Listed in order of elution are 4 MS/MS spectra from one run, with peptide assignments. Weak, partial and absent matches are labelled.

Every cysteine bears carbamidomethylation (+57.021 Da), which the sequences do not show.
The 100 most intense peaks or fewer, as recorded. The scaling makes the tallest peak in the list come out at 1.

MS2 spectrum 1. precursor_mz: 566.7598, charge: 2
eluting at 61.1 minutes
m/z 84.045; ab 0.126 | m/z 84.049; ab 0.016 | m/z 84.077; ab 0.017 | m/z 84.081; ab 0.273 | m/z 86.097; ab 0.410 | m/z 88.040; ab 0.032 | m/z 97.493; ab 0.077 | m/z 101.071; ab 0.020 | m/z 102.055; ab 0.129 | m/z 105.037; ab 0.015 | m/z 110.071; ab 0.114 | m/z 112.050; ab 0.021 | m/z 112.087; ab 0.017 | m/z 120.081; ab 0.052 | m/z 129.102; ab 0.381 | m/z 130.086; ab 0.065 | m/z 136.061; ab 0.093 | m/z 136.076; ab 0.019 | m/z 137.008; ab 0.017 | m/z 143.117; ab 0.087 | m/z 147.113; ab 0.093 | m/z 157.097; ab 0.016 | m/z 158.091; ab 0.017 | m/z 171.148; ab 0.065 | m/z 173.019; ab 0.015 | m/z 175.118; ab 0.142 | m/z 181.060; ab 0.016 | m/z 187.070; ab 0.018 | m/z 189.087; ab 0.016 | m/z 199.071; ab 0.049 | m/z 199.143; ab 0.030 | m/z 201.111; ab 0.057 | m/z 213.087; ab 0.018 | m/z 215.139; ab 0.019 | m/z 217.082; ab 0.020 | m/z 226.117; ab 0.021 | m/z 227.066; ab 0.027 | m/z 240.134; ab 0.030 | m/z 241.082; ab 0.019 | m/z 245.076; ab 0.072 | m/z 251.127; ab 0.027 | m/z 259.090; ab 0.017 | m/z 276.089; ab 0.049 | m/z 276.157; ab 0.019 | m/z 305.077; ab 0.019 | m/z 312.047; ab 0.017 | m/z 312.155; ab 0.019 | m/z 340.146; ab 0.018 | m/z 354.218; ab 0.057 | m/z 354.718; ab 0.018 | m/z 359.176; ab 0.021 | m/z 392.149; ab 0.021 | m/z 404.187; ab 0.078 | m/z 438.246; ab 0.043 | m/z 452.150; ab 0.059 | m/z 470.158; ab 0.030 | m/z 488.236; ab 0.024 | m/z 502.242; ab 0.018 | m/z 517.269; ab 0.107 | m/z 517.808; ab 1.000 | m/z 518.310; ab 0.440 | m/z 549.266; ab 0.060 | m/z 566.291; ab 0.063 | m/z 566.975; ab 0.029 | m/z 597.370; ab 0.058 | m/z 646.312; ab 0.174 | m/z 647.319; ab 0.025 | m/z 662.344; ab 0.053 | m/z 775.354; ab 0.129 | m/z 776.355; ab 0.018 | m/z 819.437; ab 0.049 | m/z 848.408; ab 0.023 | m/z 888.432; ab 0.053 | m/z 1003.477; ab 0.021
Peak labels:
175.118  y1
404.187  y3
517.269  y4
646.312  y5
775.354  y6
888.432  y7
1003.477  y8
502.242  y8 2+
245.076  b2
158.091  y1-NH3
227.066  b2-H2O
340.146  b3-H2O
102.055  a1
217.082  a2
84.045  imm E-H2O
86.097  imm L/I
88.040  imm D
112.087  imm R-NH3
647.319  y5 isotope
776.355  y6 isotope
Rank 1: EDLQ(deam)ELNDR
Reliability: 0.99
Precursor error: +0.6 ppm
Backbone bonds with an ion: 7 of 8

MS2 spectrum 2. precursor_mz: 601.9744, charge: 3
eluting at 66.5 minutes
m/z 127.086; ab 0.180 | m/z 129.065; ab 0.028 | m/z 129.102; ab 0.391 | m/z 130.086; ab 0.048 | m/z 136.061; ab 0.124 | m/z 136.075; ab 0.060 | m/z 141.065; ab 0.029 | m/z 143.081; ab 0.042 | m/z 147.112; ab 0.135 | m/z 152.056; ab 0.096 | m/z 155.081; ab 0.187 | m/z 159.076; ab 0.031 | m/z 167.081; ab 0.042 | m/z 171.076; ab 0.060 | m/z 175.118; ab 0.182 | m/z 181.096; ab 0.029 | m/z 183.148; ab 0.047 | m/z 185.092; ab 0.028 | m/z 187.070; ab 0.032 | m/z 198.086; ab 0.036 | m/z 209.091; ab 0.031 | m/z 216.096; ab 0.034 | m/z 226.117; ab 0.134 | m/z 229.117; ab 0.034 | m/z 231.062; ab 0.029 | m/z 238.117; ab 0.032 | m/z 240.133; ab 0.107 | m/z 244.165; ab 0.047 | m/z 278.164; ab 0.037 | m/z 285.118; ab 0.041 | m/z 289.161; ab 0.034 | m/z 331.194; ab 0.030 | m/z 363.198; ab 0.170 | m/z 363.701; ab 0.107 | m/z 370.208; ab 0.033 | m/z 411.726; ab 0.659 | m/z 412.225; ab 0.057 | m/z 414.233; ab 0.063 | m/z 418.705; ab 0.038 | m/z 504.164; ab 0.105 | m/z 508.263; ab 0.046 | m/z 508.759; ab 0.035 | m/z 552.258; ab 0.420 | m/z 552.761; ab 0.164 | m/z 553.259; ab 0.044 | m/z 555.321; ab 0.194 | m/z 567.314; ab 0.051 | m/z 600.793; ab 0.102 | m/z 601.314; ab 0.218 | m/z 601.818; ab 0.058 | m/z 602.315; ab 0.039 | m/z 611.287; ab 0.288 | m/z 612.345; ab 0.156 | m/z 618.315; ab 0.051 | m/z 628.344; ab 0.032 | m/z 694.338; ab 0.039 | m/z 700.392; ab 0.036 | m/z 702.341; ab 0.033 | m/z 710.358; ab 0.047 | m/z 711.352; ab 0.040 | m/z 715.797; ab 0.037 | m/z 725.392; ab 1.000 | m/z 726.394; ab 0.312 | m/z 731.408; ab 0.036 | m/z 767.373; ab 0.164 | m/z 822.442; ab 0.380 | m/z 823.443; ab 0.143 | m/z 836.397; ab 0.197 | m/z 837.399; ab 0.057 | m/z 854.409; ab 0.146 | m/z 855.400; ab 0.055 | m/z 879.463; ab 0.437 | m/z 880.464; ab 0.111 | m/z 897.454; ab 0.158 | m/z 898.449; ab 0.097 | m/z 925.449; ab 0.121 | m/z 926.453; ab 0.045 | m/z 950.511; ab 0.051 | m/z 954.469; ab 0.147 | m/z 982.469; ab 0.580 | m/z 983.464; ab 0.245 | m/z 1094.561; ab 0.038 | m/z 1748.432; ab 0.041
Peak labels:
175.118  y1
555.321  y5
278.164  y5 2+
612.345  y6
725.392  y7
363.198  y7 2+
822.442  y8
411.726  y8 2+
879.463  y9
950.511  y10
1094.561  y12
611.287  b6
710.358  b7
767.373  b8
854.409  b9
925.449  b10
982.469  b11
836.397  b9-H2O
418.705  b9-H2O 2+
897.454  a10
954.469  a11
127.086  internal-GP-CO
129.065  internal-AG
141.065  internal-SA-H2O
143.081  internal-P(ox)G-CO
155.081  internal-GP
159.076  internal-SA
171.076  internal-P(ox)G
187.070  internal-GE
198.086  internal-GSA-H2O
216.096  internal-GSA
226.117  internal-AGP
229.117  internal-EV
363.701  y7 2+ isotope
412.225  y8 2+ isotope
726.394  y7 isotope
823.443  y8 isotope
837.399  b9-H2O isotope
880.464  y9 isotope
926.453  b10 isotope
983.464  b11 isotope
Rank 1: RGPNGEVGSAGPP(ox)GPP(ox)GLR
Reliability: 0.70
Could also be: other - 0.30

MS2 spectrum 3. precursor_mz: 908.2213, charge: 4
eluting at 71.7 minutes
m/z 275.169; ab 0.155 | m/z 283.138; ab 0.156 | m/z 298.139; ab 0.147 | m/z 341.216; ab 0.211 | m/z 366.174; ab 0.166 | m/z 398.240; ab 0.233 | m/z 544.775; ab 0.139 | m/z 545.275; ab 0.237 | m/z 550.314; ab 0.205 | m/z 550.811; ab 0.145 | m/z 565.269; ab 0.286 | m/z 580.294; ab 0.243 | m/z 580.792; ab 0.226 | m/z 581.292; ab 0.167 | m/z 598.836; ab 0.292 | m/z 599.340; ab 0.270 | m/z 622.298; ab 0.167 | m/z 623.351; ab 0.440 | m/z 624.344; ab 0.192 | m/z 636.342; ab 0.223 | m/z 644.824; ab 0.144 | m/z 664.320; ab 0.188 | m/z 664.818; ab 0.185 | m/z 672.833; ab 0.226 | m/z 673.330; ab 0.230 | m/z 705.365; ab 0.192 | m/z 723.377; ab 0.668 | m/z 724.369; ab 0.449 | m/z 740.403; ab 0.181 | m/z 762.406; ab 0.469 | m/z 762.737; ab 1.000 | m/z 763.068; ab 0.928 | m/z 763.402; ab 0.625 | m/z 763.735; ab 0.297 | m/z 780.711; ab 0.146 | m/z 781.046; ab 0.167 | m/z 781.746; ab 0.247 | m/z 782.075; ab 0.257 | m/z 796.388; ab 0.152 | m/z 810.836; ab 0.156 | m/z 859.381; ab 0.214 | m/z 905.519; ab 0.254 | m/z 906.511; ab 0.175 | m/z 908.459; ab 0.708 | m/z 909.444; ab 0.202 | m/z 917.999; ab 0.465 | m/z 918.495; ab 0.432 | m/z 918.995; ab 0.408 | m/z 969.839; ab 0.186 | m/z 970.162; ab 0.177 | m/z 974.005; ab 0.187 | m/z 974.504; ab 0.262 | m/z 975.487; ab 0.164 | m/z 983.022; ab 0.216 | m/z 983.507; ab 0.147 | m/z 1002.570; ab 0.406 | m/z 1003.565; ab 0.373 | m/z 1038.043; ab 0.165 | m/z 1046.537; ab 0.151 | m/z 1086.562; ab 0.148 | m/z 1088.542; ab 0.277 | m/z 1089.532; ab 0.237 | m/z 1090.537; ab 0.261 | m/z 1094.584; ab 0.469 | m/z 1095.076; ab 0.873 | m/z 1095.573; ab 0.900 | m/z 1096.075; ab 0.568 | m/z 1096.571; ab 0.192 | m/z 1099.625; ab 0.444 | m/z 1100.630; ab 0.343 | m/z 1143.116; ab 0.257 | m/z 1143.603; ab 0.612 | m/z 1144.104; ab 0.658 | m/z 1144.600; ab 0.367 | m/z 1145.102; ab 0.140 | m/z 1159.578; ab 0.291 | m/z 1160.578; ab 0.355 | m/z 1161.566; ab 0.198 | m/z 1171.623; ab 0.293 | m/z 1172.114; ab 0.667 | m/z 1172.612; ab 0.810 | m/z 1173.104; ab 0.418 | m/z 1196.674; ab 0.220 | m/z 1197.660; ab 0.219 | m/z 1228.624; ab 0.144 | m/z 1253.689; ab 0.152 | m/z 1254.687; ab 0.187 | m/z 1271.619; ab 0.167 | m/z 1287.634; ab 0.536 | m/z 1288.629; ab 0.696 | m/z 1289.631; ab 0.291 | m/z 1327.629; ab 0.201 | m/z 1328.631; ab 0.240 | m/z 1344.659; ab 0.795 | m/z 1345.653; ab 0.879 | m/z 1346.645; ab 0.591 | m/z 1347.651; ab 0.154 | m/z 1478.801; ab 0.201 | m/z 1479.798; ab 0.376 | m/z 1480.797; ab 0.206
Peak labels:
341.216  y3
398.240  y4
623.351  y6
905.519  y9
1002.570  y10
1099.625  y11
550.314  y11 2+
1196.674  y12
598.836  y12 2+
1253.689  y13
1478.801  y15
917.999  y19 2+
1046.537  y21 2+
1095.076  y22 2+
1143.603  y23 2+
762.737  y23 3+
1172.114  y24 2+
781.746  y24 3+
969.839  y30 3+
636.342  b6
723.377  b7
974.504  b10
1088.542  b11
544.775  b11 2+
1159.578  b12
580.294  b12 2+
1287.634  b13
1344.659  b14
672.833  b14 2+
1038.043  y21-NH3 2+
1086.562  y22-NH3 2+
705.365  b7-H2O
1327.629  b14-NH3
664.320  b14-NH3 2+
283.138  internal-PQG
366.174  internal-PPGN
565.269  internal-PPGNAQ
550.811  y11 2+ isotope
580.792  b12 2+ isotope
581.292  b12 2+ 2nd isotope
599.340  y12 2+ isotope
664.818  b14-NH3 2+ isotope
673.330  b14 2+ isotope
763.068  y23 3+ isotope
763.402  y23 3+ 2nd isotope
763.735  y23 3+ 3rd isotope
782.075  y24 3+ isotope
918.495  y19 2+ isotope
918.995  y19 2+ 2nd isotope
1003.565  y10 isotope
1095.573  y22 2+ isotope
1096.075  y22 2+ 2nd isotope
1096.571  y22 2+ 3rd isotope
1100.630  y11 isotope
1144.104  y23 2+ isotope
1144.600  y23 2+ 2nd isotope
1145.102  y23 2+ 3rd isotope
1160.578  b12 isotope
1172.612  y24 2+ isotope
1173.104  y24 2+ 2nd isotope
1254.687  y13 isotope
1288.629  b13 isotope
1289.631  b13 2nd isotope
1328.631  b14-NH3 isotope
1345.653  b14 isotope
1346.645  b14 2nd isotope
1347.651  b14 3rd isotope
Rank 1: KPQGPQSPPGNAQGPPQ(deam)QGGNKPQGPPPPGKPQGPPK
Reliability: 0.50
Could also be: KPQGPQSPPGNAQGPPQQGGNKPQGPPPPGKPQGPPK with an M+1 precursor - 0.35; KPQGPQSPPGNAQGPPQQ(deam)GGNKPQGPPPPGKPQGPPK - 0.05

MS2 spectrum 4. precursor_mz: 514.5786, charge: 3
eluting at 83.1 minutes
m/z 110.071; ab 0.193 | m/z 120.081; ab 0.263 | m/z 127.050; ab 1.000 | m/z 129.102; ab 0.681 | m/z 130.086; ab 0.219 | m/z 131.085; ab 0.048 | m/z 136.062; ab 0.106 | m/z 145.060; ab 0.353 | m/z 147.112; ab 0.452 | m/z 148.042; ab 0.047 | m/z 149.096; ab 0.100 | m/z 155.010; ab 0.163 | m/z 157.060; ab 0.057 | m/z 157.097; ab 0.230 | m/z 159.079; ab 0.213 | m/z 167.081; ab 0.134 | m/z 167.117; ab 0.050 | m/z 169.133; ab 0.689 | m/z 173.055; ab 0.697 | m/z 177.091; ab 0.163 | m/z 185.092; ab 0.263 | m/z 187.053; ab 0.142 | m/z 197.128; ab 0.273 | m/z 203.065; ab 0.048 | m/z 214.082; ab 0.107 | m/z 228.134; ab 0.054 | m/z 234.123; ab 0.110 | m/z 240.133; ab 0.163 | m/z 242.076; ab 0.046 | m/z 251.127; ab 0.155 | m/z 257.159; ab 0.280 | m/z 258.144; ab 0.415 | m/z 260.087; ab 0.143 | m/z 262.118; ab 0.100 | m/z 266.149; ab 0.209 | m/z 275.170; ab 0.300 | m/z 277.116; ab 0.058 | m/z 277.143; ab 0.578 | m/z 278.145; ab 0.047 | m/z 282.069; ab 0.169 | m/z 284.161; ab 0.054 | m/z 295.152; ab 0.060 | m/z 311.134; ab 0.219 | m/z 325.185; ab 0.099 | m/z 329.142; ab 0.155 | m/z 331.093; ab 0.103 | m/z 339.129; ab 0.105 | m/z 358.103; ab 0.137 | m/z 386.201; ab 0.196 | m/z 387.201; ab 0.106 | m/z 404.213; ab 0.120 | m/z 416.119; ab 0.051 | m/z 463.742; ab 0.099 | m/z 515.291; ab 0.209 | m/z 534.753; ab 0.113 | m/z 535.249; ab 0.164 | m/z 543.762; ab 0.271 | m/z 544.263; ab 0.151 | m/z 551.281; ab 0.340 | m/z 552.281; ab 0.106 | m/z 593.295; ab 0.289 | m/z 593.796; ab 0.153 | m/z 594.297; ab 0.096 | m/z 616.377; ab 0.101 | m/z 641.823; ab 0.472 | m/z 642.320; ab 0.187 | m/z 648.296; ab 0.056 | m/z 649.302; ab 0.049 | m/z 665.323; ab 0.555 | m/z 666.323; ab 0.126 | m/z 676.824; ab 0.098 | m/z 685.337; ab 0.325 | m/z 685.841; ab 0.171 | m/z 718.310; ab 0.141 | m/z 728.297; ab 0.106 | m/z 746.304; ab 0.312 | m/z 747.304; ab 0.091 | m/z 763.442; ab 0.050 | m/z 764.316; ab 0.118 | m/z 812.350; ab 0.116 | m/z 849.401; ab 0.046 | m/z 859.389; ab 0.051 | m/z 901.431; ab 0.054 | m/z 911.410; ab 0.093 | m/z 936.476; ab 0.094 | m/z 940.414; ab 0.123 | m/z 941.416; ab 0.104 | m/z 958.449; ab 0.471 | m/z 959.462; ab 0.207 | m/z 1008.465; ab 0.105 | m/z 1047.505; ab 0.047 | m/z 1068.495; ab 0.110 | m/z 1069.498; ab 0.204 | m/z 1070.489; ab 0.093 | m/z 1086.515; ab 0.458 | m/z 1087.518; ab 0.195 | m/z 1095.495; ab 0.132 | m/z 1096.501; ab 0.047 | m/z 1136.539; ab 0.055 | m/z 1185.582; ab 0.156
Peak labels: none made
Rank 1: unknown

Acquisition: Species listed for the study: Macaca mulatta and Rattus norvegicus. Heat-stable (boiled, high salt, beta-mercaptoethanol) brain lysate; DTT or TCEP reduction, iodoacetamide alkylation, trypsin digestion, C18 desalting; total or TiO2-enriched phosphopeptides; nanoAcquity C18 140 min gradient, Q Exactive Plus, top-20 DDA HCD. Recorded for this sample: material: dorsolateral prefrontal cortex; time: 19.5 years of age; age group: aged, low tau phosphorylation; extract: heat-stable fraction, TiO2 phosphopeptide enrichment. The digestion used trypsin.